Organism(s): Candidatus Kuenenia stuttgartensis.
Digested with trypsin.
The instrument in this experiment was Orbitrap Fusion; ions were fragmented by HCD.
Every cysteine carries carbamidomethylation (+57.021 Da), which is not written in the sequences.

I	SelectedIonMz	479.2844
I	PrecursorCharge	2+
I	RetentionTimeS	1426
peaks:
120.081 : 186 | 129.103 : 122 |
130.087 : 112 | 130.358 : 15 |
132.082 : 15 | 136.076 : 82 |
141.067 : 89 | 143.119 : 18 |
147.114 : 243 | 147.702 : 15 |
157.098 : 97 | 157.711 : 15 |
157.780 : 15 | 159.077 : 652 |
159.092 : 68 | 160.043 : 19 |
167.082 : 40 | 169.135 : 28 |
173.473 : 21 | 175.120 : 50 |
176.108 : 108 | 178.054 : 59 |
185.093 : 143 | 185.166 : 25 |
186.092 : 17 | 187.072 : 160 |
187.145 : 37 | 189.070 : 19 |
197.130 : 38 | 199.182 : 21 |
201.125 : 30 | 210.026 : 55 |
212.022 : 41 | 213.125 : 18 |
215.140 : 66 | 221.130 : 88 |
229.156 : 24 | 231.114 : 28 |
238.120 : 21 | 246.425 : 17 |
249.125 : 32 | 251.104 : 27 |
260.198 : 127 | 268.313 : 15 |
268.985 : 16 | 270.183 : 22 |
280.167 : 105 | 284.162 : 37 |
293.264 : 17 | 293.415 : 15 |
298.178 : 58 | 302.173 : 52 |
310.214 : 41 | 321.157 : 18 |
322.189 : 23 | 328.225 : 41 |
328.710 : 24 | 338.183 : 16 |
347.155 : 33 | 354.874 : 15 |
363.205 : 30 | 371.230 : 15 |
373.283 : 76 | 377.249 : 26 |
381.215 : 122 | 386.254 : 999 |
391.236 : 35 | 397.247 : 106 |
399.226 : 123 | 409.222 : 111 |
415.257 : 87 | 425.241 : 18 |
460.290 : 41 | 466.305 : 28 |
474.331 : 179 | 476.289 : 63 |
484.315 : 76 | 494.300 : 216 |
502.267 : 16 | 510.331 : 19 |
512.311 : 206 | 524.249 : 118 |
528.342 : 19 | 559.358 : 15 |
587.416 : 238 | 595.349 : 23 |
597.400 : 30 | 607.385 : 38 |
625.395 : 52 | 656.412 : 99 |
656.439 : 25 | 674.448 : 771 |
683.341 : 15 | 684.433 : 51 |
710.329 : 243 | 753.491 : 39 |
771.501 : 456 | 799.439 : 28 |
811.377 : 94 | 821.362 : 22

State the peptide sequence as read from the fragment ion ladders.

The precursor at m/z 479.2844, charge 2+, has a neutral mass of 956.554 Da.

With water plus a proton (19.018) as the starting point, the y ladder from the C-terminus reads:
y1 147.114: +128.096 = K
y2 260.198: +113.084 = L/I
y3 373.283: +113.085 = L/I
y4 474.331: +101.048 = T
y5 587.416: +113.085 = L/I
y6 674.448: +87.032 = S
y7 771.501: +97.053 = P
Between the last y ion and the whole peptide (MH+): 186.06 = possibly W, or A + D, or E + G

These singly charged ions give only part of the sequence: [186.06 Da]PSLTLLK. L = Leu or Ile.

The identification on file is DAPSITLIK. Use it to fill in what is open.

186.06 = DA (calculated 186.064)
The whole peptide comes to 956.554 Da, against 956.554 measured.

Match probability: 0.99
Fragment ions: y1-H2O at 129.103, y1-NH3 at 130.087, y1 at 147.114, internal PS-CO at 157.098, a2 at 159.077, internal PS-H2O at 167.082, internal PS at 185.093, b2 at 187.072, internal IT-CO at 187.145, internal IT-H2O at 197.130, internal SI at 201.125, internal IT at 215.140, y4-NH3++ at 229.156, y2 at 260.198, internal PSI-H2O at 280.167, internal SIT-H2O at 284.162, internal PSI at 298.178, internal SIT at 302.173, internal ITL-H2O at 310.214, internal ITL at 328.225, y3 at 373.283, y7-H2O++ at 377.249, y7++ at 386.254, internal PSIT at 399.226, internal SITL at 415.257, y4 at 474.331, internal PSITL at 512.311, y5 at 587.416, internal PSITLI at 625.395, y6-H2O at 656.439, y6 at 674.448, y7-H2O at 753.491, y7 at 771.501